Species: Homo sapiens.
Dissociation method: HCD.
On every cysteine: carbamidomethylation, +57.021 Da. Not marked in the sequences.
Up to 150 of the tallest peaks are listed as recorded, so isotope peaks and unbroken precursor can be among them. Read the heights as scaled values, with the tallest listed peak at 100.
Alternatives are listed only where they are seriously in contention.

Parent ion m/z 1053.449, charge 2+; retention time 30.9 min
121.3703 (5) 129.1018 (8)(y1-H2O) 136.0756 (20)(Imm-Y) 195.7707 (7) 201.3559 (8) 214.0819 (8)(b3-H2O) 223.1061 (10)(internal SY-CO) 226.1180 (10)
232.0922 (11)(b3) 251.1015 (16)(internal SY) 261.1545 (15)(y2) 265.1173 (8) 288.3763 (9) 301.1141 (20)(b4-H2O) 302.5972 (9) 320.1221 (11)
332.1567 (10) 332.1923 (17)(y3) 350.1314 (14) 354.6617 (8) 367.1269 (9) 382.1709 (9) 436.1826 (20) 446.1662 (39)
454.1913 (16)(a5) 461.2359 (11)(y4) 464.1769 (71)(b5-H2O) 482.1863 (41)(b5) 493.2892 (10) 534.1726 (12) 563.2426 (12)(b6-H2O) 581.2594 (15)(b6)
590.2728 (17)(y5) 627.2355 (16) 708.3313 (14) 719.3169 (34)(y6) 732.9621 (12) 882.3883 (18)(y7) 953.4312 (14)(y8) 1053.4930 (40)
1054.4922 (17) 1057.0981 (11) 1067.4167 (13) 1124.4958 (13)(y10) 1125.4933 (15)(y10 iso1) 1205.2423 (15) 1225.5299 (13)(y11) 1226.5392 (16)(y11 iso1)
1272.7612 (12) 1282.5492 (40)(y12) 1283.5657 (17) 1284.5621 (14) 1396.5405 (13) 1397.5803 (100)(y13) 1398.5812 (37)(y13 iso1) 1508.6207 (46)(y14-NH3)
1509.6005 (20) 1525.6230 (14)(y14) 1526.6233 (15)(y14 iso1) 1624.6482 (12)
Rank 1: SGSSYVQN[+0.9840]GTGNAYEEEANK (prob. 99%)
PTMs: deamidation on N8
Calculated monoisotopic mass: 2104.8821 Da
Share of listed intensity explained: 62%
Cleavages seen: 14 of 19
From protein: CCR4-NOT transcription complex subunit 7 (CNOT7, Q9UIV1)
Location: 264-283
Protein's organism: Homo sapiens